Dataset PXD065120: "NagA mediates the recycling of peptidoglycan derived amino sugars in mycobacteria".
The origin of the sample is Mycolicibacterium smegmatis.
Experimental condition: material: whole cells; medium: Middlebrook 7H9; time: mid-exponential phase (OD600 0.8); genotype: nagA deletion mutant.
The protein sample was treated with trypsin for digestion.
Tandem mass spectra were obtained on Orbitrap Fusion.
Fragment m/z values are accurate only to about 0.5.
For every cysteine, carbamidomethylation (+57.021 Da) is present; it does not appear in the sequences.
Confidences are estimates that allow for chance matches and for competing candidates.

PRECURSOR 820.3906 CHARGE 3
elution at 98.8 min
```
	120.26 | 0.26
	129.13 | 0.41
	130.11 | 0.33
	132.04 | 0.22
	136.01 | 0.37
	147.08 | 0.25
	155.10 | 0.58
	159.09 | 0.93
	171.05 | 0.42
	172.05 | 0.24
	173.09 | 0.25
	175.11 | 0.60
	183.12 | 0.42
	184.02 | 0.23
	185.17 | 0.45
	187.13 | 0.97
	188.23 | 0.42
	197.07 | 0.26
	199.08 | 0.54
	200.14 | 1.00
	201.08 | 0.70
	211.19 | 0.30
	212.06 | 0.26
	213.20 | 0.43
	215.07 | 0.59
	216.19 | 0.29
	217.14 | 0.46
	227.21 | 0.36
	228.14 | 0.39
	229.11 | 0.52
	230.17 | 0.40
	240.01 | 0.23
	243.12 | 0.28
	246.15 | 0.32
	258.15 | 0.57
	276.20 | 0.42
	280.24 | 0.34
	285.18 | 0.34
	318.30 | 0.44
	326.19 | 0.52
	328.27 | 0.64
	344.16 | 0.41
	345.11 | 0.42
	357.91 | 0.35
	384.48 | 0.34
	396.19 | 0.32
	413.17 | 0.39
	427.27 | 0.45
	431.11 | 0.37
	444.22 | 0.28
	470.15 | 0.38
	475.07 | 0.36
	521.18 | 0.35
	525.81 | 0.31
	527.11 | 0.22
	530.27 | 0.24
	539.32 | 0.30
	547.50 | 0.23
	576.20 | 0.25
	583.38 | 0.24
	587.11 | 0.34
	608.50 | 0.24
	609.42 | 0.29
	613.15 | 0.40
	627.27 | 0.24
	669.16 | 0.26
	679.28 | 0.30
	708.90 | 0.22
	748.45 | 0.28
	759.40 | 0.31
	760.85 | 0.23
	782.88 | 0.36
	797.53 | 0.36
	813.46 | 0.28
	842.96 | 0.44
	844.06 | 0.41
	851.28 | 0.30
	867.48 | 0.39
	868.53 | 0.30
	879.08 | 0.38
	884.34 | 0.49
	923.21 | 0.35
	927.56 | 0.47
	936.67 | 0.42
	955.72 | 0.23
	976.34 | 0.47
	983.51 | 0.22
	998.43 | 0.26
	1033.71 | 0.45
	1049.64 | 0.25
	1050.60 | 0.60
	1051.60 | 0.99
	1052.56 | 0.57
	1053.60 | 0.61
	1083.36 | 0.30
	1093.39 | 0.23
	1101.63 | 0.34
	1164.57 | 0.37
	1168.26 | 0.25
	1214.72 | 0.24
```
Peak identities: 129.13 y1-H2O+ | 147.08 y1+ | 159.09 imm(W) | 240.01 b2-H2O+ | 258.15 b2+ | 276.20 y2+ | 345.11 b3+ | 576.20 y5+ | 627.27 b12-H2O++ | 976.34 y9+ | 1101.63 y21++ | 1214.72 b11+
Leading candidate: AWSDDIVVLTNGPDGLDDAQTEK (confidence 0.90)
Mods: none | Chemical formula: C105H163N27O41 | Monoisotopic mass: 2458.1500 Da | Species: Mycolicibacterium smegmatis | Neutral mass: 2458.150 Da